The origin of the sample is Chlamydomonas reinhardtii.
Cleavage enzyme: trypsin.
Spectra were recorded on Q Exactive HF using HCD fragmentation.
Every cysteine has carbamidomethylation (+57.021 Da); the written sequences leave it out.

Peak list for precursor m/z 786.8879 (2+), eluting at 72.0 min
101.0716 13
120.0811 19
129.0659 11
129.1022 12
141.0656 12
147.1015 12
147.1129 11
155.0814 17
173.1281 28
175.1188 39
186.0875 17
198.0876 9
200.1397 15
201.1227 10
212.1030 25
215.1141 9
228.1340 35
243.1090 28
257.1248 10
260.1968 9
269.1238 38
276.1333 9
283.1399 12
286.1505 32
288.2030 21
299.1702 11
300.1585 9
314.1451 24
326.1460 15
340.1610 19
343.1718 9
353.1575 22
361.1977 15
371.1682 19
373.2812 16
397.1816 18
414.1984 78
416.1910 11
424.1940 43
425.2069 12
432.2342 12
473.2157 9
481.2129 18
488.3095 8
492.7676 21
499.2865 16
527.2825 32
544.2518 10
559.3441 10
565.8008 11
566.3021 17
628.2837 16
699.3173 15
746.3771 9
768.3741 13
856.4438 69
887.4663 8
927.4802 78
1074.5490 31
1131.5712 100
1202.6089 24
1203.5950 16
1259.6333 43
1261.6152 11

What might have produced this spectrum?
{"GAGGAGAGFAAPQQAWR": "99%"}

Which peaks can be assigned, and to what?
101.0716	a_2
120.0811	immonium F
129.0659	b_2
175.1188	y_1
186.0875	b_3
215.1141	a_4
243.1090	b_4
257.1248	internal-QQ
276.1333	internal-AGF
286.1505	a_5
314.1451	b_5
343.1718	a_6
353.1575	b_6-H2O
361.1977	y_2
371.1682	b_6
424.1940	b_7-H2O
432.2342	y_3
481.2129	b_8-H2O
628.2837	b_9-H2O
699.3173	b_10-H2O
768.3741	y_6-NH3
856.4438	y_7
927.4802	y_8
1074.5490	y_9
1131.5712	y_10
1202.6089	y_11
1259.6333	y_12

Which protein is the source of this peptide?
PLAT domain-containing protein (CHLRE_03g166800v5, A0A2K3DWS6), residues 328 to 344.

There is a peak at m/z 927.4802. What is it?
The m/z 927.4802 peak is y_8, meaning the last 8 residues (AAPQQAWR), charge 1+.

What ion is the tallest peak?
The ion at m/z 1131.5712 is y_10, corresponding to the last 10 residues (GFAAPQQAWR), charge 1+.